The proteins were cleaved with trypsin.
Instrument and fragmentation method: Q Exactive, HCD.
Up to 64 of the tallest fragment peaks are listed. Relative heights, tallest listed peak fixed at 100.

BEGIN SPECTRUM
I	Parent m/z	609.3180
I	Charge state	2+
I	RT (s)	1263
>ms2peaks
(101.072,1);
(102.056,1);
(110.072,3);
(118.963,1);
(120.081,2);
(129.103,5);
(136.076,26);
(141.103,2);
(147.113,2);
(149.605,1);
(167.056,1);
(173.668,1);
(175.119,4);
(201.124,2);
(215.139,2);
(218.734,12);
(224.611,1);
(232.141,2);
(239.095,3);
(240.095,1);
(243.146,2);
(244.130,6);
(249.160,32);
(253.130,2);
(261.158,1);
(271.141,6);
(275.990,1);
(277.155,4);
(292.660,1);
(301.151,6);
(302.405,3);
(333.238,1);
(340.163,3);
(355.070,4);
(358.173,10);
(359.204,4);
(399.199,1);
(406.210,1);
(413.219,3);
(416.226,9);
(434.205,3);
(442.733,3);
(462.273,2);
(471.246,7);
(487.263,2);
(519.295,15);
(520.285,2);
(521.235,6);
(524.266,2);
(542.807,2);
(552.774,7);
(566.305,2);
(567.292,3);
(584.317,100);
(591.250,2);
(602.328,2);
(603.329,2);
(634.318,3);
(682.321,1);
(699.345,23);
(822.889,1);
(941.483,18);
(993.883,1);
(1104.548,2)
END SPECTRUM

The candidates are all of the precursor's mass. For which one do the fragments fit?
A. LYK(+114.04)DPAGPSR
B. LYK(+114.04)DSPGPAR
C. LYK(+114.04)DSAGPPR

Which one? A, LYK(+114.04)DPAGPSR.

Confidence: 99%
Interpreted peaks:
  136.076 imm. Y
  175.119 y1
  249.160 a2
  277.155 b2
  292.660 y6 2+
  358.173 int K(+114.04)D
  359.204 y3
  399.199 y4-NH3
  406.210 int YK(+114.04)
  416.226 y4
  471.246 y8 2+
  487.263 y5
  519.295 b3
  521.235 int YK(+114.04)D
  552.774 y9 2+
  566.305 y6-H2O
  567.292 y6-NH3
  584.317 y6
  634.318 b4
  682.321 y7-NH3
  699.345 y7
  941.483 y8
  1104.548 y9